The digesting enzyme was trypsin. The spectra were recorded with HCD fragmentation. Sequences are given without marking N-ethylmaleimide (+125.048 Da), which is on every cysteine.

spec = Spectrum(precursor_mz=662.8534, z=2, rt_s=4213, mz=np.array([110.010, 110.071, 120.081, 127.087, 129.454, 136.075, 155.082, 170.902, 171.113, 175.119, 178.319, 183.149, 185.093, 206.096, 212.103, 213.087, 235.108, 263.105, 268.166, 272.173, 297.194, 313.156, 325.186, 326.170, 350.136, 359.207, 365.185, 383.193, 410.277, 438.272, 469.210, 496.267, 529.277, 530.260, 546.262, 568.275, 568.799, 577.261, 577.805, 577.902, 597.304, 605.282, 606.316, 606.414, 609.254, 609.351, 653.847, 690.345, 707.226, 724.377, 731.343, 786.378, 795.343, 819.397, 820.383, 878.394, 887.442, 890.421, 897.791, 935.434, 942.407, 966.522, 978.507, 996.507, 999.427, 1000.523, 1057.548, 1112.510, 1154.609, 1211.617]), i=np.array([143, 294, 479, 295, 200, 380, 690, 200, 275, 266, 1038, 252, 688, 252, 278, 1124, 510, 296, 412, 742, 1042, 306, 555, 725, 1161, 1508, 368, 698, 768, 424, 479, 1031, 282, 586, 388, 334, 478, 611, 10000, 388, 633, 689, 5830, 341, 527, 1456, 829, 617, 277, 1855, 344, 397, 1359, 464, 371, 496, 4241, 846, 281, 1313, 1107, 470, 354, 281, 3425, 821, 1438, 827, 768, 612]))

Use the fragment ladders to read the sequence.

Precursor neutral mass is 1323.692 Da (m/z 662.8534, charge state 2+).

y series read C-terminus first; origin at water plus a proton (19.018):
y1 175.119: +156.101 = R
y2 272.173: +97.054 = P
y3 359.207: +87.034 = S
y4 496.267: +137.060 = H
y5 609.351: +113.084 = L/I
y6 724.377: +115.026 = D
y7 887.442: +163.065 = Y
y8 1000.523: +113.081 = L/I
y9 1057.548: +57.025 = G
y10 1154.609: +97.061 = P
y11 1211.617: +57.008 = G
From: last y ion; to: whole peptide (MH+); difference: 113.08 = L/I

b series from the N-terminal end, starting value H+ (1.007):
b2 171.113: +170.106 = a gap that fits A + V, or G + L/I (order open)
b3 268.166: +97.053 = P
b4 325.186: +57.020 = G
b5 438.272: +113.086 = L/I
b(n) 966.522: +528.250 = a gap of unknown composition
From the end of the b ladder to the whole peptide (MH+, less water): 340.17 = a gap of unknown composition

Sequence matched: IGPGLYDIHSPR (theoretical mass 1323.694 Da). Telling L from I takes more than these masses.

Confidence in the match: 0.99
Fragment ions:
175.119	y1
272.173	y2
359.207	y3
496.267	y4
609.351	y5
724.377	y6
887.442	y7
1000.523	y8
1057.548	y9
529.277	y9++
1154.609	y10
577.805	y10++
1211.617	y11
606.316	y11++
171.113	b2
268.166	b3
325.186	b4
438.272	b5
966.522	b9
568.799	y10-H2O++
597.304	y11-H2O++
297.194	a4
410.277	a5
653.847	parent-H2O++
127.087	int. GP-CO
155.082	int. GP
185.093	int. SP
212.103	int. GPG
546.262	int. PGLYD
110.071	Imm-H
136.075	Imm-Y